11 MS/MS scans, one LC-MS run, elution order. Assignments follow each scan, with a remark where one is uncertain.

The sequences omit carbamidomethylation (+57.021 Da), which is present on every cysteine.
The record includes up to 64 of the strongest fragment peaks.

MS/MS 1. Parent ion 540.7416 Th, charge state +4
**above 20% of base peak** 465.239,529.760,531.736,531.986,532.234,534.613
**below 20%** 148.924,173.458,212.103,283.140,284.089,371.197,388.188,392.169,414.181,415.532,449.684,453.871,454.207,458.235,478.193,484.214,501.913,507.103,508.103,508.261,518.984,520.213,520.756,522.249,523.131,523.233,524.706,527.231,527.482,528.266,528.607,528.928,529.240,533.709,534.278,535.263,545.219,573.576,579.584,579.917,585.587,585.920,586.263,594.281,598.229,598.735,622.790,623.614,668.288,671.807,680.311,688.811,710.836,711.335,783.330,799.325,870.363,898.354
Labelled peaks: 283.140 (internal GQP); 388.188 (b3-H2O); 392.169 (b6-H2O^2); 415.532 (y11^3); 449.684 (b7-H2O^2); 453.871 (y12^3); 454.207 (y12^3 M+1); 465.239 (y8^2); 478.193 (b8-H2O^2); 520.756 (y9-H2O^2); 529.760 (y9^2); 585.587 (y15^3); 585.920 (y15^3 M+1); 594.281 (y10^2); 622.790 (y11^2); 680.311 (y12^2); 783.330 (b6-H2O); 898.354 (b7-H2O)
Proposed peptides:
1) EYLHEEDGEEGQPKEDQK (prob. 90%)
PTMs: none; Precursor mass error: +3.8 ppm; Organism: Mus musculus; Neutral mass: 2158.937 Da

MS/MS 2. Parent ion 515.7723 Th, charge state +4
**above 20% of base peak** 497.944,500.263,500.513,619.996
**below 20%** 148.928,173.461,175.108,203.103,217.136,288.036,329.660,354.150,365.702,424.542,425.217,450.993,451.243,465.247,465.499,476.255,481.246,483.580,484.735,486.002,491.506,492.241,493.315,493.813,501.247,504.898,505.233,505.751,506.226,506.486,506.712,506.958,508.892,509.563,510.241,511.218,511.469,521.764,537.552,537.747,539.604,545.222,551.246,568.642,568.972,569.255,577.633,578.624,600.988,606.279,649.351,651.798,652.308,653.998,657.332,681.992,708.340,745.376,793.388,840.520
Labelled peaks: 175.108 (a2); 203.103 (b2); 450.993 (y18^4); 451.243 (y18^4 M+1); 465.247 (y19^4); 465.499 (y19^4 M+1); 497.944 (y15^3); 500.263 (y10^2); 551.246 (b6-H2O); 568.642 (y17^3); 568.972 (y17^3 M+1); 569.255 (b6); 600.988 (y18^3); 619.996 (y19^3); 649.351 (y13^2)
Proposed peptides:
1) TTGPPDPPRAARPSSAAPASR (prob. 50%)
Neutral mass: 2059.060 Da

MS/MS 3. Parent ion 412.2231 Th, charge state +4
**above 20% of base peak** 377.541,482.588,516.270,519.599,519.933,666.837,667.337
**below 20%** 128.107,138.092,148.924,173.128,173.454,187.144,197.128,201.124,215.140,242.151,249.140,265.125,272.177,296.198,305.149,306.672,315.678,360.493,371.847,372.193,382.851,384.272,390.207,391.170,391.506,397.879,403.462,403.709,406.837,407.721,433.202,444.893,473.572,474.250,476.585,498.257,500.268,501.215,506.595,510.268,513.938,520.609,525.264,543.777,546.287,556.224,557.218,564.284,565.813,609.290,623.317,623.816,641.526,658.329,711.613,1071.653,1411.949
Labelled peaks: 173.128 (a2); 187.144 (internal TI-CO); 197.128 (internal TI-H2O); 201.124 (b2); 215.140 (internal TI); 242.151 (y4-H2O^2); 296.198 (b3-H2O); 306.672 (y5-H2O^2); 315.678 (y5^2); 377.541 (y10^3); 407.721 (precursor-H2O^4); 444.893 (y12^3); 482.588 (y13^3); 498.257 (b5-H2O); 516.270 (b5); 564.284 (b11-H2O^2); 565.813 (y10^2); 623.317 (y11^2); 623.816 (y11^2 M+1); 658.329 (y12-NH3^2); 666.837 (y12^2); 667.337 (y12^2 M+1)
Proposed peptides:
1) VTISDGKVTDEEKPK (prob. 80%)
Neutral mass: 1644.863 Da

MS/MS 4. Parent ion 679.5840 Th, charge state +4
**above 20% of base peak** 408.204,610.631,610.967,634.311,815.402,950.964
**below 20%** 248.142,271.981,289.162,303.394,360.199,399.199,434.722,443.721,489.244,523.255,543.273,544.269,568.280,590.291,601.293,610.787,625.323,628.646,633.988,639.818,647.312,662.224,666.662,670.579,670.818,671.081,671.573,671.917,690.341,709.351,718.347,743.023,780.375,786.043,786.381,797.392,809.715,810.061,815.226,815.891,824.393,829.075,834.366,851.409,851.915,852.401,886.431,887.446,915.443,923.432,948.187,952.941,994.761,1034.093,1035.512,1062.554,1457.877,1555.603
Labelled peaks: 289.162 (y3); 360.199 (y4); 399.199 (b7^2); 408.204 (y9^2); 434.722 (y10-H2O^2); 443.721 (y10^2); 489.244 (y5); 523.255 (internal PGPAEA); 543.273 (y12^2); 544.269 (b15^3); 590.291 (y6); 610.631 (b17^3); 610.967 (b17^3 M+1); 634.311 (b18^3); 647.312 (y7); 666.662 (b19^3); 690.341 (b20^3); 709.351 (b21^3); 718.347 (y8); 743.023 (b22^3); 786.043 (b23^3); 786.381 (b23^3 M+1); 797.392 (b7); 809.715 (b24^3); 815.402 (y9); 815.891 (b15^2); 851.409 (b16^2); 851.915 (b16^2 M+1); 886.431 (y10); 915.443 (b17^2); 950.964 (b18^2)
Proposed peptides:
1) VEGEERPREPPGPAEAQAPAGTEAGGR (prob. 90%)
PTMs: none; Precursor mass error: +2.2 ppm; Organism: Mus musculus; Neutral mass: 2714.307 Da

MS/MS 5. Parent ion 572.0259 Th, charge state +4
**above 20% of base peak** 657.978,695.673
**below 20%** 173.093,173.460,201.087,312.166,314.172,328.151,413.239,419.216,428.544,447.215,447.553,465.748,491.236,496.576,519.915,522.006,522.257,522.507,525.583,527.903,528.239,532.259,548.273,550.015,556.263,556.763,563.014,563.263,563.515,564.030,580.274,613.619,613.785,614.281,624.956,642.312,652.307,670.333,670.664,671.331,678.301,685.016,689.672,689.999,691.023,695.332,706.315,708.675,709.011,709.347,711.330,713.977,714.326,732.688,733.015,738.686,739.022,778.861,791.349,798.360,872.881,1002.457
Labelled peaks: 173.093 (a2); 201.087 (b2); 314.172 (b3); 413.239 (b4); 465.748 (b8^2); 522.006 (y18^4); 522.257 (y18^4 M+1); 522.507 (y18^4 M+2); 527.903 (y14^3); 528.239 (y14^3 M+1); 556.263 (y10^2); 556.763 (y10^2 M+1); 613.785 (y11^2); 614.281 (y11^2 M+1); 624.956 (y16^3); 657.978 (y17^3); 678.301 (y12^2); 695.673 (y18^3); 738.686 (y19^3); 739.022 (y19^3 M+1); 791.349 (y14^2); 872.881 (y15^2)
Proposed peptides:
1) AEIVKYPEEDNQHPSSAQSR (prob. 99%)
PTMs: none; Precursor mass error: +1.1 ppm; Organism: Mus musculus; Neutral mass: 2284.074 Da

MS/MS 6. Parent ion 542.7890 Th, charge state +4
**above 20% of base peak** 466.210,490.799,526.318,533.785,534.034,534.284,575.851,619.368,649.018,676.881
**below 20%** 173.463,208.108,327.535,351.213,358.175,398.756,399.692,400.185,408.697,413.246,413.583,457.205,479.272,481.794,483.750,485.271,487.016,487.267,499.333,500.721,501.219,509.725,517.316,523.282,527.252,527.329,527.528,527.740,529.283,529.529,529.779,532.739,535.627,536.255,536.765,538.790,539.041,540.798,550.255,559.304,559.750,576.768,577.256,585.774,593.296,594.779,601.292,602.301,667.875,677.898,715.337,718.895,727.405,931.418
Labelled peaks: 327.535 (y9^3); 351.213 (y10^3); 358.175 (b6^2); 398.756 (y7^2); 399.692 (b7-H2O^2); 400.185 (b7-NH3^2); 408.697 (b7^2); 413.246 (y12^3); 413.583 (y12^3 M+1); 457.205 (b8-H2O^2); 466.210 (b8^2); 481.794 (y9-H2O^2); 485.271 (y14^3); 490.799 (y9^2); 499.333 (y4); 500.721 (b9-H2O^2); 501.219 (b9-NH3^2); 509.725 (b9^2); 517.316 (y10-H2O^2); 523.282 (y15^3); 526.318 (y10^2); 550.255 (b10-H2O^2); 575.851 (y11^2); 585.774 (b11-H2O^2); 594.779 (b11^2); 601.292 (b5); 619.368 (y12^2); 667.875 (y13-H2O^2); 676.881 (y13^2); 715.337 (b6); 718.895 (y14-NH3^2); 727.405 (y14^2); 931.418 (b8)
Proposed peptides:
1) VDRETNTDSVAPSPTVVRPK (prob. 90%)
PTMs: none; Precursor mass error: +1.7 ppm; Organism: Mus musculus; Neutral mass: 2167.127 Da

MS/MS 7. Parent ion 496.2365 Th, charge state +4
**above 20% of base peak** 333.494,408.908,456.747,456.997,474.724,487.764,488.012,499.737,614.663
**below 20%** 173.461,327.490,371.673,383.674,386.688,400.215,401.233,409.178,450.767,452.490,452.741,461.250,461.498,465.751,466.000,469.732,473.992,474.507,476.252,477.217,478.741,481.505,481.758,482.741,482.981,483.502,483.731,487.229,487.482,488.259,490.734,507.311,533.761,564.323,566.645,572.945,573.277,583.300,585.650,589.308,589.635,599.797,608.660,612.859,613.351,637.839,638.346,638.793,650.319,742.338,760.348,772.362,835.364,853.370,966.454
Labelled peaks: 333.494 (y10^3); 383.674 (b7-H2O^2); 386.688 (y8^2); 483.731 (b9-H2O^2); 490.734 (y10-H2O^2); 499.737 (y10^2); 599.797 (y12^2); 650.319 (y13^2); 853.370 (b8-H2O); 966.454 (b9-H2O)
Proposed peptides:
1) EDTHSLTSLPESAGHSASR (prob. 60%)
Neutral mass: 1980.917 Da

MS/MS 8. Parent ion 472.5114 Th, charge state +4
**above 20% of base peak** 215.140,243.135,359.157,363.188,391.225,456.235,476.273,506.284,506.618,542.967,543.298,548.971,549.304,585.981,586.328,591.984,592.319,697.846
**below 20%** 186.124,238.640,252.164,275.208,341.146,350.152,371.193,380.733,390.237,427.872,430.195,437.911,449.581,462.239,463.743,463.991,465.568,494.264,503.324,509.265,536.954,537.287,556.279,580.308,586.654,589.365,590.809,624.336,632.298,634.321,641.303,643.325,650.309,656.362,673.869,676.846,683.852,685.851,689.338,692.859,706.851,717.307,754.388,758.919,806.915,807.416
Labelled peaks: 215.140 (a2); 243.135 (b2); 252.164 (y4^2); 275.208 (y2); 371.193 (b3); 380.733 (y7^2); 390.237 (y3); 449.581 (y12^3); 503.324 (y4); 506.284 (y14^3); 506.618 (y14^3 M+1); 548.971 (y15^3); 549.304 (y15^3 M+1); 591.984 (y16^3); 592.319 (y16^3 M+1); 624.336 (y11^2); 634.321 (b12-H2O^2); 643.325 (b12^2); 673.869 (y12^2); 683.852 (b13-H2O^2); 692.859 (b13^2); 758.919 (y14^2); 806.915 (b15^2); 807.416 (b15^2 M+1)
Proposed peptides:
1) IEQGIVDRSETGVLDKK (prob. 99%)
PTMs: none; Precursor mass error: +3.0 ppm; Organism: Mus musculus; Neutral mass: 1886.016 Da
Likely also present: GKEDEGTPIKEDIITDK/4 at m/z 472.75, with 186.124 (b2); 363.188 (y3); 430.195 (b4); 476.273 (y4); 717.307 (b7)

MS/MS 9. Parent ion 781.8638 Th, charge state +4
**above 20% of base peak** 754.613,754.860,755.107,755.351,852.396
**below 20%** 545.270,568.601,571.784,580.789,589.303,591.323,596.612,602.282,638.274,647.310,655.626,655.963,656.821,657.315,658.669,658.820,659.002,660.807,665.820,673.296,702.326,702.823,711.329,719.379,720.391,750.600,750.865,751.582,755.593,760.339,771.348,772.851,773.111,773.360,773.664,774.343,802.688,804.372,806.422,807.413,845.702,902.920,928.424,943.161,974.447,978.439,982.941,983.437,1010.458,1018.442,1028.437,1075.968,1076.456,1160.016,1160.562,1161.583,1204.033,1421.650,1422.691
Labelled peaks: 545.270 (b10^2); 568.601 (y16^3); 571.784 (b11-H2O^2); 580.789 (b11^2); 591.323 (b5); 602.282 (y17^3); 647.310 (y12^2); 655.626 (y18^3); 655.963 (y18^3 M+1); 660.807 (b12^2); 702.326 (b13-H2O^2); 702.823 (b13-NH3^2); 711.329 (b13^2); 719.379 (b6); 755.351 (y14^2); 802.688 (y23^3); 806.422 (b7); 852.396 (y16^2); 902.920 (y17^2); 982.941 (y18^2); 983.437 (y18^2 M+1); 1018.442 (y19^2); 1075.968 (y20^2); 1160.016 (y22^2); 1160.562 (b11); 1421.650 (b13)
Proposed peptides:
1) RSTFVQSPADACTPPDTSSASEDEGSLRR (prob. 90%)
PTMs: only the fixed ones; Precursor mass error: +3.1 ppm; Organism: Mus musculus; Neutral mass: 3123.426 Da

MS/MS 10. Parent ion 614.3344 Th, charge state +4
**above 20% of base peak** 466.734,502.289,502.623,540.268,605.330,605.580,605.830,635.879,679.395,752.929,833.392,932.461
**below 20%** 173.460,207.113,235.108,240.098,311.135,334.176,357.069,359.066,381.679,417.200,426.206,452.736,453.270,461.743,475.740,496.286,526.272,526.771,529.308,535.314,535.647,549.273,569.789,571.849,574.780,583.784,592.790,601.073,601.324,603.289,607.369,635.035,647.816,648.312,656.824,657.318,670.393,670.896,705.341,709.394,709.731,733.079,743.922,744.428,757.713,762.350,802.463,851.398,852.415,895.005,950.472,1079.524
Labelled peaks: 207.113 (internal FS-CO); 235.108 (internal FS); 240.098 (b2-H2O); 311.135 (b3-H2O); 334.176 (internal VFS); 381.679 (b8-H2O^2); 417.200 (b9-H2O^2); 426.206 (b9^2); 453.270 (y15^3); 466.734 (b10-H2O^2); 475.740 (b10^2); 502.289 (y16^3); 502.623 (y16^3 M+1); 535.314 (y17^3); 535.647 (y17^3 M+1); 540.268 (b11-H2O^2); 549.273 (b11^2); 571.849 (y12^2); 583.784 (b12-H2O^2); 592.790 (b12^2); 607.369 (y13^2); 635.879 (y14^2); 647.816 (b14-H2O^2); 648.312 (b6-H2O); 656.824 (b14^2); 670.393 (y15-H2O^2); 670.896 (y15-H2O^2 M+1); 679.395 (y15^2); 709.394 (y23^3); 709.731 (y23^3 M+1); 733.079 (y24^3); 743.922 (y16-H2O^2); 744.428 (y16-H2O^2 M+1); 752.929 (y16^2); 762.350 (b8-H2O); 802.463 (y17^2); 833.392 (b9-H2O); 851.398 (b9); 895.005 (y20^2); 932.461 (b10-H2O); 950.472 (b10); 1079.524 (b11-H2O)
Proposed peptides:
1) EQASHLGGAVFSGAGNIAAATGLVKK (prob. 90%)
PTMs: none; Precursor mass error: +2.4 ppm; Organism: Mus musculus; Neutral mass: 2453.308 Da

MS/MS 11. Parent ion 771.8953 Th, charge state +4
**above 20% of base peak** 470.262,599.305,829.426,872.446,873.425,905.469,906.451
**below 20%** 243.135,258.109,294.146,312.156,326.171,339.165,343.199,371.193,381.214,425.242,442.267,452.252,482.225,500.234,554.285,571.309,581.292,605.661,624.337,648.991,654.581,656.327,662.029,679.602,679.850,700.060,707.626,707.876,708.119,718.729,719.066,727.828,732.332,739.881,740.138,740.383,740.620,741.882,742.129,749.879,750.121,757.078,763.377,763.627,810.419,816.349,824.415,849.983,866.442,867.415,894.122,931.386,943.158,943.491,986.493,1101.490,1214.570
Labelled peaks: 243.135 (internal EL); 258.109 (b3); 343.199 (a4); 371.193 (b4); 442.267 (a5); 452.252 (b5-H2O); 470.262 (b5); 571.309 (a6); 581.292 (b6-H2O); 599.305 (b6); 624.337 (y16^3); 656.327 (b7); 662.029 (y17^3); 718.729 (y19^3); 719.066 (y19^3 M+1); 739.881 (y26^4); 740.138 (y26^4 M+1); 740.383 (y26^4 M+2); 757.078 (y20^3); 810.419 (y21^3); 829.426 (y22^3); 849.983 (y14^2); 872.446 (y23^3); 905.469 (y24^3); 931.386 (b9); 943.158 (y25^3); 943.491 (y25^3 M+1); 1101.490 (b11); 1214.570 (b12)
Proposed peptides:
1) GAELVEGCDGILGDNFRPTQPLSDRVIR (prob. 90%)
PTMs: only the fixed ones; Precursor mass error: +2.0 ppm; Organism: Mus musculus; Neutral mass: 3083.552 Da

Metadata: Source organism: Mus musculus. Recorded for this sample: run type: fraction series; strain: C57BL/6; material: cerebellum; extract: synaptosome fraction; treatment: DSSO cross-linking; fraction: SCX fraction 17. Digestion: trypsin. For these measurements the instrument was LTQ Orbitrap Elite and fragmentation was done by CID.